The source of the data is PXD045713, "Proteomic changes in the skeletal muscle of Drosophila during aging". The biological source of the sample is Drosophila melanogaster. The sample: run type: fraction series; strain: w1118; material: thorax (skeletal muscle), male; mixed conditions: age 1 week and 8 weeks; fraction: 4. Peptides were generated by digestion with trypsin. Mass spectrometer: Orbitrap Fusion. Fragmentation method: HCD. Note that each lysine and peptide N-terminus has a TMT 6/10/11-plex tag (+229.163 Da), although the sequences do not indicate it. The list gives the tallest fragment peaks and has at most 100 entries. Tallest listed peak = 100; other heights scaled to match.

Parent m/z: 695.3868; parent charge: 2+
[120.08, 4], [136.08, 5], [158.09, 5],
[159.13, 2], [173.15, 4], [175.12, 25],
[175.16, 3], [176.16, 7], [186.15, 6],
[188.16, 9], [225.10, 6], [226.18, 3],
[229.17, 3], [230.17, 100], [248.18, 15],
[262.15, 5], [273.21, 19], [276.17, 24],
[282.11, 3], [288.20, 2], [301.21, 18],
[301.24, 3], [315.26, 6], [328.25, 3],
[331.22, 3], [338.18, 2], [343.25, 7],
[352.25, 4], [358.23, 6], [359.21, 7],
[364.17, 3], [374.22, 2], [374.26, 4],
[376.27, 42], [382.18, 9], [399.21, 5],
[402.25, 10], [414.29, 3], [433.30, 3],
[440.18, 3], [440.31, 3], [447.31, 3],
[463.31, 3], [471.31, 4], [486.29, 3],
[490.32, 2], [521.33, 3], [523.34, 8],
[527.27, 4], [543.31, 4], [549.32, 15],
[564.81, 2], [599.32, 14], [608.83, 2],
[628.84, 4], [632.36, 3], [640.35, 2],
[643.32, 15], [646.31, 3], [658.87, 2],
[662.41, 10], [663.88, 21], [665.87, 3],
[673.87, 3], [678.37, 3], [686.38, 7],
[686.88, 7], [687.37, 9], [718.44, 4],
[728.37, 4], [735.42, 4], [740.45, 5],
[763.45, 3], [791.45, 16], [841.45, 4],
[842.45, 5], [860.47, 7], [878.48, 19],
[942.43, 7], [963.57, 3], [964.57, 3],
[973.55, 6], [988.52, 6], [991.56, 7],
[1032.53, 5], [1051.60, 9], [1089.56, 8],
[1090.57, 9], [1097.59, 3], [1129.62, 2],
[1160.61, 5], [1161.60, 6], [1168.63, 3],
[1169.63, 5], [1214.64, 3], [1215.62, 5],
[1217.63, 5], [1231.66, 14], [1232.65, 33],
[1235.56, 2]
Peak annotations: y1 (175.12), y2 (262.15), y3 (399.21), y5 (599.32), y6 (728.37), y7 (841.45), y8 (988.52), y9 (1089.56), b1 (301.21), b2 (402.25), b3 (549.32), b4 (662.41), b5 (791.45), b6 (878.48), b7 (991.56), b8^2+ (564.81), y1-17 (158.09), y3-17 (382.18), b6-18 (860.47), b7-18 (973.55), a1 (273.21), a2 (374.26), a3 (521.33), a5 (763.45), a7 (963.57), parent-18^2+ (686.38), parent-17^2+ (686.88), int. SLH (338.18), imm F (120.08), whole tag (230.17), parent-17^2+ 13C (687.37), y7 13C (842.45), a7 13C (964.57), y9 13C (1090.57)
Interpretation: ATFLESLHSR
Confidence: near certain
Other contenders: n/a
Calculated mass: 1388.7615 Da
Error: -1.8 ppm
Matched intensity: 48%
Neutral mass: 1388.759 Da
Residues whose order the peaks leave open: none